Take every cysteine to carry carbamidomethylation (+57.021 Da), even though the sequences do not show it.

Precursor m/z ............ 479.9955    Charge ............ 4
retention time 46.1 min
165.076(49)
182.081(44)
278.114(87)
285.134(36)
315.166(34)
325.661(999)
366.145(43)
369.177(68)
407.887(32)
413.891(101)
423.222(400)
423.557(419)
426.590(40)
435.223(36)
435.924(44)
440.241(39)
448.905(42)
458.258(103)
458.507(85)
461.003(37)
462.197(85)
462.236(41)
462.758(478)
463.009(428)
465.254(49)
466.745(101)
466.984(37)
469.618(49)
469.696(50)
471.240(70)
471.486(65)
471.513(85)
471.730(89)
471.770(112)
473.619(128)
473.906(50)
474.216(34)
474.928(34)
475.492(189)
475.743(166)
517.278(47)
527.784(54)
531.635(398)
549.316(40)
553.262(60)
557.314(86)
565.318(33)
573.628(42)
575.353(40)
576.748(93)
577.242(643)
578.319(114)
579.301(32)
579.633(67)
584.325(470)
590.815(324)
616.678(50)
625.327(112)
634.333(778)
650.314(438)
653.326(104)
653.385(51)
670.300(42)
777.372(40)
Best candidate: GHQNVRLIDFSPNEKY [fairly high]
Molecular formula: C85H129N25O26
Error: -0.6 ppm
Bond coverage: 5 of 15
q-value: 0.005
Protein's organism: Chlamydomonas reinhardtii
Measured neutral mass: 1915.953 Da
Identified fragments: 182.081 (y1), 553.262 (y4), 650.314 (y5), 325.661 (y5²⁺), 369.177 (y6²⁺), 517.278 (b9²⁺), 590.815 (b10²⁺), 634.333 (b11²⁺), 423.222 (b11³⁺), 579.301 (b15³⁺), 625.327 (b11-H2O²⁺), 475.492 (precursor-H2O⁴⁺), 475.743 (precursor-NH3⁴⁺), 423.557 (b11³⁺ iso1), 579.633 (b15³⁺ iso1)

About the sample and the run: The sample was obtained from Chlamydomonas reinhardtii. Native lysate fractionated on BioSep SEC-s-4000; fractions crosslinked with 0.5 mM DSSO for 1 h, ultrafiltered, reduced/alkylated, digested with trypsin or chymotrypsin, C18 desalted; Orbitrap Fusion Lumos, 135 min data-dependent MS2 (CID) and MS3 (HCD) crosslink method. The sample: run type: fraction series; strain: UTEX 90; material: whole-cell native extract; treatment: DSSO crosslinking (0.5 mM, 1 hour); extract: size exclusion chromatography fraction of native extract; fraction: SEC fraction 14. Cleaved with chymotrypsin. Spectra were acquired by CID fragmentation; the instrument was Orbitrap Fusion Lumos.